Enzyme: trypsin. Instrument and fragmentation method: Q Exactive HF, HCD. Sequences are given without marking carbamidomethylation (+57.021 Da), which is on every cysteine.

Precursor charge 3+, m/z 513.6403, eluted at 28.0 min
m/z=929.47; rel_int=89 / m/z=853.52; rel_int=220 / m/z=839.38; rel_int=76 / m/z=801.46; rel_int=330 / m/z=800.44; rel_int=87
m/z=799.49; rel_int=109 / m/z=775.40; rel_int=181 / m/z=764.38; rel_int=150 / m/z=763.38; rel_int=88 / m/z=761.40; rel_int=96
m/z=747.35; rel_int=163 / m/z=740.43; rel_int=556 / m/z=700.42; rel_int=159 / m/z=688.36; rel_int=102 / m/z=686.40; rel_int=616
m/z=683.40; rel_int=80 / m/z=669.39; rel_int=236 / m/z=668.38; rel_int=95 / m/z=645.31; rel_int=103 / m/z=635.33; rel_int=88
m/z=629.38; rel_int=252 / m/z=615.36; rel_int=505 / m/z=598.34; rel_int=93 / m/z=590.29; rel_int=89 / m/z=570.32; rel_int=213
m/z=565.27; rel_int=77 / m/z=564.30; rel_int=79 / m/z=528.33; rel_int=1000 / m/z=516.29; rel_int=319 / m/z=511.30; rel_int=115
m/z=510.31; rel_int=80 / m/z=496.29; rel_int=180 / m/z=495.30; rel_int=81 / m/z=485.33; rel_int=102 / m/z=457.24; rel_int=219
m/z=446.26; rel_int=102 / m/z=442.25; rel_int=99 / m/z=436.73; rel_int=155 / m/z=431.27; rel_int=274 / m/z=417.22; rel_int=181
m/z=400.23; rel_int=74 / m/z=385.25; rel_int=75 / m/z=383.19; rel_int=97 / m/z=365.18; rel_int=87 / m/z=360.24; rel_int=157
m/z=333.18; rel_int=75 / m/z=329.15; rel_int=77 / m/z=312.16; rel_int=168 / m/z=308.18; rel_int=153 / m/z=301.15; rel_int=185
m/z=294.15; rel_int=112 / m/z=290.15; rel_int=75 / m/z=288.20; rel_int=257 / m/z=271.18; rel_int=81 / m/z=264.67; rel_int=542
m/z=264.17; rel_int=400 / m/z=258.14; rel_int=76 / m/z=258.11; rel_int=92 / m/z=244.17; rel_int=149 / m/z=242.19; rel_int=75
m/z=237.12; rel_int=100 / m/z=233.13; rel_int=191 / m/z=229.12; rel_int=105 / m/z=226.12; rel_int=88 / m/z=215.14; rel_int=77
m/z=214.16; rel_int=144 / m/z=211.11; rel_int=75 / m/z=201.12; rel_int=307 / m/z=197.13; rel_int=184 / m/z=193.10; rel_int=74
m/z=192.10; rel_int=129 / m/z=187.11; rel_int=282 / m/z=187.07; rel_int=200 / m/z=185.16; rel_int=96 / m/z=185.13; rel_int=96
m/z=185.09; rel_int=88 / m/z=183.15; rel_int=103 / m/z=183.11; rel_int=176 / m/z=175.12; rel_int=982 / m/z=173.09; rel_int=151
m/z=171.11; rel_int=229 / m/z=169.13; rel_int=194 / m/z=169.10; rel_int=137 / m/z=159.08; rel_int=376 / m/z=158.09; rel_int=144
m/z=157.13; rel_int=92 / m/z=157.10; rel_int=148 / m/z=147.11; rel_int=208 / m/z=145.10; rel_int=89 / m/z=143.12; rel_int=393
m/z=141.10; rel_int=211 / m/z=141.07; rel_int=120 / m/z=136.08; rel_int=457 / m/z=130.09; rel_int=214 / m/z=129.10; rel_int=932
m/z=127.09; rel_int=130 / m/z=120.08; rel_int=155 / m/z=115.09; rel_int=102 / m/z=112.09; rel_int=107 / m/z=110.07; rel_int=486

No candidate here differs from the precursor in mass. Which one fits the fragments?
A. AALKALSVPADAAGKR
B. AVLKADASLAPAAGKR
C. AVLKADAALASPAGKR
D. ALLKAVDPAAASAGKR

The answer is AVLKADAALASPAGKR, option C.

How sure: 99%
Assignments:
- imm R-NH3, 112.09
- a2, 143.12
- y1-NH3, 158.09
- b2, 171.11
- y1, 175.12
- internal PAG, 226.12
- internal ADA, 258.11
- y5^2, 264.67
- y6^2, 308.18
- internal ADAA, 329.15
- y3, 360.24
- y4, 431.27
- y5-NH3, 511.30
- y5, 528.33
- y6, 615.36
- y7-H2O, 668.38
- b7, 669.39
- y7, 686.40
- b8, 740.43
- b9, 853.52